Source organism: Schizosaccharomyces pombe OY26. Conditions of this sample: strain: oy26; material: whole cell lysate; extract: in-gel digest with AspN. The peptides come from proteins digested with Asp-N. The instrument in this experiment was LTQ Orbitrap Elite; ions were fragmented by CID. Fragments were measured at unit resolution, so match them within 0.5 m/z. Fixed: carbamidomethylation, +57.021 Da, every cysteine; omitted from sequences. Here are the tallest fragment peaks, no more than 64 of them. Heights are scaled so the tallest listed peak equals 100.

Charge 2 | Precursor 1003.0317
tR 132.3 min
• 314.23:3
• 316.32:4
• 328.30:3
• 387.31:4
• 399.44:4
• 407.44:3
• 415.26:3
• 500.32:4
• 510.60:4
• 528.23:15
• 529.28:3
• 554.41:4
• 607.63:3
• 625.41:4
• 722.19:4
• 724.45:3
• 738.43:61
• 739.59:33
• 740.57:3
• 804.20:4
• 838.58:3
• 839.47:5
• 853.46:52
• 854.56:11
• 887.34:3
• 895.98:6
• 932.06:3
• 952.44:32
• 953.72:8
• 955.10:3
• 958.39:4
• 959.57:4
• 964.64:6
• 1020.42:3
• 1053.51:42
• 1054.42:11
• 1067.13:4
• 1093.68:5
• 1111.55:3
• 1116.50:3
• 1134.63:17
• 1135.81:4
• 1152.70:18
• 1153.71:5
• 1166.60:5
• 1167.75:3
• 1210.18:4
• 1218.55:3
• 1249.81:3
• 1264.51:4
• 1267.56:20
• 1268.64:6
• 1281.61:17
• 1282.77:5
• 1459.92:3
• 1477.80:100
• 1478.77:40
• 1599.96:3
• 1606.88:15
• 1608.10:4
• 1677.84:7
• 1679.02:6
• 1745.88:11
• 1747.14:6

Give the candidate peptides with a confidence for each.
DVIAEPVDITVDPSFFKL [99%]

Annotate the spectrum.
554.41 = y(4) | 738.43 = y(6) | 853.46 = y(7) | 1053.51 = y(9) | 1166.60 = y(10) | 1281.61 = y(11) | 1477.80 = y(13) | 1606.88 = y(14) | 1677.84 = y(15) | 895.98 = y(16)^2 | 328.30 = b(3) | 528.23 = b(5) | 625.41 = b(6) | 724.45 = b(7) | 1152.70 = b(11) | 1267.56 = b(12) | 1745.88 = b(16) | 1134.63 = b(11)-H2O | 500.32 = a(5) | 952.44 = y(8) or b(9) | 529.28 = b(5) isotope | 739.59 = y(6) isotope | 854.56 = y(7) isotope | 1054.42 = y(9) isotope | 1135.81 = b(11)-H2O isotope | 1153.71 = b(11) isotope | 1167.75 = y(10) isotope | 1268.64 = b(12) isotope | 1282.77 = y(11) isotope | 1478.77 = y(13) isotope | 1679.02 = y(15) isotope

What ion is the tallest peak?
The annotation at m/z 1477.80 is y(13), which stands for the last 13 residues (PVDITVDPSFFKL), charge 1+.

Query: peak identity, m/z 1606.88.
Ion: y(14). m/z: 1606.88. Corresponds to the last 14 residues (EPVDITVDPSFFKL), charge 1+.

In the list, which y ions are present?
y4, y6, y7, y9, y10, y11, y13, y14, y15 and y16.